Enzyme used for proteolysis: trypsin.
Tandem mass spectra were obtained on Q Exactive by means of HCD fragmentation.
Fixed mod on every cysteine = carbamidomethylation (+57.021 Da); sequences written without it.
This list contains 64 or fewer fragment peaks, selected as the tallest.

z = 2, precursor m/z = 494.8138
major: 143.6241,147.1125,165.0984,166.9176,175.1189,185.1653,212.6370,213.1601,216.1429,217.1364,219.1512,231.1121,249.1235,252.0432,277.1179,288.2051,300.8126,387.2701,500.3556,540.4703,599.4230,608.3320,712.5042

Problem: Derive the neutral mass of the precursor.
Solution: The m/z less the proton mass (1.00728), all multiplied by 2, is 987.613 Da.

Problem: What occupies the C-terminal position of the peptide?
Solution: That is arginine (R).

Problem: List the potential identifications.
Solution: EFLVLVIR
Reliability: high
Close rivals: none close

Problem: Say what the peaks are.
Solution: y1 175.1189, LV-CO internal 185.1653, LV internal 213.1601, a2 249.1235, b2 277.1179, y2 288.2051, y3 387.2701, y4 500.3556, y5 599.4230, y6 712.5042

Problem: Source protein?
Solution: Protein S100-A8 (S100a8, P50115), residues 70 to 77.